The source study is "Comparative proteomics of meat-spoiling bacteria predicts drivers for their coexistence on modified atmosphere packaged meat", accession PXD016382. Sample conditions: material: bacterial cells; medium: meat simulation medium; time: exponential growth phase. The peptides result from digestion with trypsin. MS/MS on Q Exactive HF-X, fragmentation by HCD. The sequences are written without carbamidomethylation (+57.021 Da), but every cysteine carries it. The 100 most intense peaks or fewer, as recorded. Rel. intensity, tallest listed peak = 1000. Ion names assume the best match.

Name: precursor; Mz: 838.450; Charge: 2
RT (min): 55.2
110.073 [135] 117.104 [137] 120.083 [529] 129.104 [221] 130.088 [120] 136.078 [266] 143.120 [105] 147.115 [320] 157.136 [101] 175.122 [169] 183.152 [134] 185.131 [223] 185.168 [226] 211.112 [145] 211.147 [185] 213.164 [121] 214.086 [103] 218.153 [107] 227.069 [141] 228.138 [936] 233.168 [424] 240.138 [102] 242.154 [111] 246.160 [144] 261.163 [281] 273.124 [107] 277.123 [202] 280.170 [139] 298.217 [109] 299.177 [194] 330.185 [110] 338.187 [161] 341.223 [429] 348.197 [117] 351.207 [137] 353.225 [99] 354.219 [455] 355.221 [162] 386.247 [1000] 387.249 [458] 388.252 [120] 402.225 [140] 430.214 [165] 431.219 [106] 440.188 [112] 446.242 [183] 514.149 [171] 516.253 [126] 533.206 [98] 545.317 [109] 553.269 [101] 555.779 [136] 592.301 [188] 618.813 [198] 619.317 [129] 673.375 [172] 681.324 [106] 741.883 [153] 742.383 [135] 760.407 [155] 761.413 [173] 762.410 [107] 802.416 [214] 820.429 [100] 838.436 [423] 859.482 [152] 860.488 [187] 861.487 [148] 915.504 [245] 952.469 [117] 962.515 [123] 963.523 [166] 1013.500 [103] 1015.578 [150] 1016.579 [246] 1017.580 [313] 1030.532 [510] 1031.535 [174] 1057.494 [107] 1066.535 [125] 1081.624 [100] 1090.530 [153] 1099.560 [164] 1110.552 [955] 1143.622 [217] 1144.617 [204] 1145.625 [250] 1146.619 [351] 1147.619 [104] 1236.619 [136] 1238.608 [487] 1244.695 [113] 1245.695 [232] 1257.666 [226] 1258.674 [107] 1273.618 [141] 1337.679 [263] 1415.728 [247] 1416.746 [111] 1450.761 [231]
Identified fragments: 120.083 is imm. F, 175.122 is y1, 233.168 is a2, 246.160 is y2, 261.163 is b2, 273.124 is SAN internal, 299.177 is ANL internal, 330.185 is b3-H2O, 348.197 is b3, 446.242 is y4, 516.253 is b5-NH3, 545.317 is y5, 673.375 is y6, 802.416 is y7, 915.504 is y8, 1013.500 is y9-NH3, 1030.532 is y9, 1031.535 is y9 13C, 1143.622 is y10, 1144.617 is y10 13C, 1145.625 is y10 13C2, 1146.619 is y10 13C3, 1257.666 is y11, 1258.674 is y11 13C, 1415.728 is y13
Possible identities:
#1 FLSANLDLEQVAEAR: 99%
Molecular formula: C73H118N20O25; Monoisotopic mass: 1674.8577 Da; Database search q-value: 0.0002; Measured neutral mass: 1674.885 Da; Residues the ladder does not order: F1-L2, A12-E13